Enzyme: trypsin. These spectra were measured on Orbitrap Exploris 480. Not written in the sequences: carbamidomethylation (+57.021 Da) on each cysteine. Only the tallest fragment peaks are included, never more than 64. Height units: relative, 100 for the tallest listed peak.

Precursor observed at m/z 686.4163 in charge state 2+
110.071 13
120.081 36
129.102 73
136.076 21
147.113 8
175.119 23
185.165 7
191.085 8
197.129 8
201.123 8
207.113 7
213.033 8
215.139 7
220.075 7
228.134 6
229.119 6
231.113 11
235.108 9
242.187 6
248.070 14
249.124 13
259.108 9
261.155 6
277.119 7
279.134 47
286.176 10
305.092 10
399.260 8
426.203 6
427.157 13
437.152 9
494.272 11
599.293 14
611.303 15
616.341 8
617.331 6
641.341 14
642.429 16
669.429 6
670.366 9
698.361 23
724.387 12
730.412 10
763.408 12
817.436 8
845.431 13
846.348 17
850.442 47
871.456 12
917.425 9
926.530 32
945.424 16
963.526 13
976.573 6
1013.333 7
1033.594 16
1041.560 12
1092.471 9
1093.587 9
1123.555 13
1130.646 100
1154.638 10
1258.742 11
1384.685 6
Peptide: IKPGDVELIFLK [90%]
Modifications: none
Chemical formula: C66H110N14O17
Monoisotopic mass: 1370.8173 Da
Precursor mass error: +0.5 ppm
Intensity explained: 27%
Backbone bonds with an ion: 5 of 11
Observed mass: 1370.818 Da
Order not fixed by the main ion series: D5-L11
Ions assigned: imm(F) (120.081), y1-18 (129.102), y1 (147.113), b2 (242.187), y8 (976.573), y9 (1033.594), y10 (1130.646), y11 (1258.742)
Likely interfering peptide: EFEISFAEIQR, charge 2, m/z 684.84; its peaks: y1 (175.119), b2 (277.119), y5 (616.341), y6 (763.408), y7 (850.442), y8 (963.526)